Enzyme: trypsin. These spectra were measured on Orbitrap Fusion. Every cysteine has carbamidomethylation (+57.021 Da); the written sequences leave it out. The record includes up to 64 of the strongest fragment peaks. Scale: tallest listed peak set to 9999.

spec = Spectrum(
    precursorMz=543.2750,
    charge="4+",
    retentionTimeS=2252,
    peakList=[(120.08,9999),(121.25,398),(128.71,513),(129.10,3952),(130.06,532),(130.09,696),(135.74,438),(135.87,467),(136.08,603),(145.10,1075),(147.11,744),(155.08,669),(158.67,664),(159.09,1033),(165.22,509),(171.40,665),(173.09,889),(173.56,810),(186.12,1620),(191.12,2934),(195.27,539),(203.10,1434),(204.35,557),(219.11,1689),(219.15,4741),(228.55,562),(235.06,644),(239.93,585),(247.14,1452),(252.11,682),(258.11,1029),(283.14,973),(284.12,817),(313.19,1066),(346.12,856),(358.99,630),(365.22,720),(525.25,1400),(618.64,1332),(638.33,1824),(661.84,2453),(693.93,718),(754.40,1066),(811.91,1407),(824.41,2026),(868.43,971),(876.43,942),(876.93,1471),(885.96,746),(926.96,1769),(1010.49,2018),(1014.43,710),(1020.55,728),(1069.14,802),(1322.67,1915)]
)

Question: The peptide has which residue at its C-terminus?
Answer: K, that is, lysine.

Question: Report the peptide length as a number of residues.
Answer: A total of 18 residues.

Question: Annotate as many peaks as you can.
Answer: 120.08 = imm. F | 129.10 = y(1)-H2O | 130.09 = y(1)-NH3 | 145.10 = int. AT-CO | 147.11 = y(1) | 155.08 = int. AT-H2O | 159.09 = imm. W | 173.09 = int. AT | 186.12 = int. GK | 191.12 = int. FA-CO | 219.11 = int. FA | 219.15 = a(2) | 247.14 = b(2) | 313.19 = int. KPS | 346.12 = int. TED | 365.22 = y(3) | 525.25 = y(4) | 638.33 = y(5) | 661.84 = y(10) 2+ | 754.40 = y(12) 2+ | 811.91 = y(13) 2+ | 824.41 = y(6) | 876.43 = y(14) 2+ | 876.93 = y(14) 2+ isotope | 926.96 = y(15) 2+ | 1010.49 = y(7) | 1322.67 = y(10)

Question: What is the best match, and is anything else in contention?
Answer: VFATEDGKPSKWWLCFAK
How sure: 99%

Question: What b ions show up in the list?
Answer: b2.

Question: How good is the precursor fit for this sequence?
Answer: Theoretical m/z = 543.2752, thus error = -0.4 ppm.